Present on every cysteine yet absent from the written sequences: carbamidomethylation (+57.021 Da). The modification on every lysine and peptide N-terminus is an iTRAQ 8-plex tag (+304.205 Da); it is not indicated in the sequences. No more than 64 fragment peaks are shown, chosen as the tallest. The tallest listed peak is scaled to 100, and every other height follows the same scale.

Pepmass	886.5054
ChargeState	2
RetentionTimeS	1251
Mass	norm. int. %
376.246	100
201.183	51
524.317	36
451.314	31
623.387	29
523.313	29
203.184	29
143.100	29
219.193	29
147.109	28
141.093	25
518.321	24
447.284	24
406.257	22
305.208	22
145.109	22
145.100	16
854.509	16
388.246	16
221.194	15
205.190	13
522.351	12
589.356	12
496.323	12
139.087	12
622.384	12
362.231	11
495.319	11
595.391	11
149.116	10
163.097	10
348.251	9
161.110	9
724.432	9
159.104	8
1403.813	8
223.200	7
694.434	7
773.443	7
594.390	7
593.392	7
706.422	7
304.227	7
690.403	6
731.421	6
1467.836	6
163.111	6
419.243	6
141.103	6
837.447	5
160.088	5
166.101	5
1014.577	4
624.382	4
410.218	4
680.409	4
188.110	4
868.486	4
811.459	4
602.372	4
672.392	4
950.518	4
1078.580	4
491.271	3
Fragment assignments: 451.314 (y1 +K); 522.351 (y2 +A); 593.392 (y3 +A); 694.434 (y4 +T); 376.246 (b1 +A); 447.284 (b2 +A); 518.321 (b3 +A); 589.356 (b4 +A); 690.403 (b5 +T); 950.518 (b7 +M(+15.99)L); 1078.580 (b8 +Q); 672.392 (b5-H2O); 773.443 (b6-CH4SO); 1014.577 (b8-CH4SO); 348.251 (a1); 854.509 (precursor-CH4SO^2+); 305.208 (whole tag)
Call: AAAATM(+15.99)LQTAAK [90%]
Formula: C62[13C]14H134N20[15N]2O23S
Calculated mass: 1771.0123 Da
Precursor error: -9.1 ppm
Matched intensity: 32%
Bond coverage: 10 of 11
From protein: VWFA domain-containing protein (MAE_50360, B0JWX1)
Taxon: Microcystis aeruginosa
Precursor neutral mass: 1770.996 Da

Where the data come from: The analysed material came from Microcystis aeruginosa. Cells ground in liquid nitrogen, TCA/acetone precipitation, SDT lysis, FASP trypsin digestion, 8-plex iTRAQ labelling, pooled, SCX fractionation into 15 fractions, C18 nanoLC-MS/MS (60 min) on Q Exactive, positive mode, top-10 HCD. Recorded for this sample: strain: FACHB-905; material: cells; medium: BG-11 with varied phosphorus; time: 7 days; mixed conditions: phosphorus 5.4 mg/L (2 replicates), 0.054 mg/L (3 replicates), 0 mg/L (3 replicates); fraction: SCX fraction 6. Proteolysis was carried out with trypsin. Acquired on Q Exactive HF with HCD.